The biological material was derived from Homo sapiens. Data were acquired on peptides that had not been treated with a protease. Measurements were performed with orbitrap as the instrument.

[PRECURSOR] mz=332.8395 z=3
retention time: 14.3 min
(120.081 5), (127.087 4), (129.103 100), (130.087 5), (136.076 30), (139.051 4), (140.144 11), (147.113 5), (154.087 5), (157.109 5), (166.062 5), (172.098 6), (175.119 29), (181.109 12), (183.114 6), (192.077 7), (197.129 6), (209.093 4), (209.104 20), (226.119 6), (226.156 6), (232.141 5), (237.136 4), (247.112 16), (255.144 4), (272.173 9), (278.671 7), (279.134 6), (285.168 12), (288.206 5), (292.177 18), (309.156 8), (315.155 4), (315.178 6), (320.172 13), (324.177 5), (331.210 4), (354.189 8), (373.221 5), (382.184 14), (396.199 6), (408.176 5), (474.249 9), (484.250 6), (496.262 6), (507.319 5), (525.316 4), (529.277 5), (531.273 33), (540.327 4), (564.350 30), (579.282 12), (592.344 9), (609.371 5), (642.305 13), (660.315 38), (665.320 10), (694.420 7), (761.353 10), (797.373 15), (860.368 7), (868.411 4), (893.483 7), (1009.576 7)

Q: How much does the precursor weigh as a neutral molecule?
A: Subtract 1.00728 from the m/z and multiply the result by 3: 995.497 Da.

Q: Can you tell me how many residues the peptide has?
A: 9 amino acid residues.

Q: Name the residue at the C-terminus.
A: M, methionine.

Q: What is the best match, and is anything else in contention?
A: KAHEGARPM (prob. 99%)

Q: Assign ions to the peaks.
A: 247.112 -> y_2; 474.249 -> y_4; 531.273 -> y_5; 660.315 -> y_6; 797.373 -> y_7; 868.411 -> y_8; 642.305 -> y_6-H2O; 183.114 -> b_2-NH3; 320.172 -> b_3-NH3; 285.168 -> int. GAR

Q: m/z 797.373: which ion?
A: The peak at m/z 797.373 comes from y_7, that is, the last 7 residues (HEGARPM), charge 1+.

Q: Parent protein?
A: Coronin-1C (CORO1C, Q9ULV4), residues 214 to 222; number of other genes with the same peptide: 1.

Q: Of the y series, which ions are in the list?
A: y2, y4, y5, y6, y7 and y8.